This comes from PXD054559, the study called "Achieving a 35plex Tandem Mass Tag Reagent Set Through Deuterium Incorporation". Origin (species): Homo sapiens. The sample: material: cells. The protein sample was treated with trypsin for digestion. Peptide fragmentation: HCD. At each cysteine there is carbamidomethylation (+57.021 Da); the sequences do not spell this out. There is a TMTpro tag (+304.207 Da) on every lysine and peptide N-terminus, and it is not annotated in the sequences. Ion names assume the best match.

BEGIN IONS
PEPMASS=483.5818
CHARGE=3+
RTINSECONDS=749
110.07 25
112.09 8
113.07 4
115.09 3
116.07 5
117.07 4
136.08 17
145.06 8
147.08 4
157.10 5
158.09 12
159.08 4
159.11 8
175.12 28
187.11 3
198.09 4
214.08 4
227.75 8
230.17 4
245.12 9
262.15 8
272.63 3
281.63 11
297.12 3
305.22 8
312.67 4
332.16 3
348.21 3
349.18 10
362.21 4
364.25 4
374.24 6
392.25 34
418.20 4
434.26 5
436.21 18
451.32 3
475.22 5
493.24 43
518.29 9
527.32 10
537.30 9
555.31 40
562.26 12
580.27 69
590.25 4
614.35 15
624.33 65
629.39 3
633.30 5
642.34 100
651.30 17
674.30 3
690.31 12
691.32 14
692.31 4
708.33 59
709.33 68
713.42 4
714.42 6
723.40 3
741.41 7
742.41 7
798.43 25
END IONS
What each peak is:
175.12,y1 +R
262.15,y2 +S
349.18,y3 +S
436.21,y4 +S
493.24,y5 +G
580.27,y6 +S
651.30,y7 +A
708.33,y8 +G
392.25,b1 +S
555.31,b2 +Y
642.34,b3 +S
741.41,b4 +V
798.43,b5 +G
158.09,y1-NH3
245.12,y2-NH3
332.16,y3-NH3
418.20,y4-H2O
475.22,y5-H2O
562.26,y6-H2O
281.63,y6-H2O^2
633.30,y7-H2O
690.31,y8-H2O
537.30,b2-H2O
624.33,b3-H2O
723.40,b4-H2O
364.25,a1
527.32,a2
614.35,a3
713.42,a4
117.07,internal SG-CO
145.06,internal SG
157.10,internal VG
159.08,internal AS
159.11,internal SV-CO
187.11,internal SV
112.09,imm R-NH3
136.08,imm Y
305.22,intact tag
Interpretation: SYSVGASGSSSR (high)
Mods: only the fixed ones; Calculated monoisotopic mass: 1447.7228 Da; Bonds covered: 11 of 11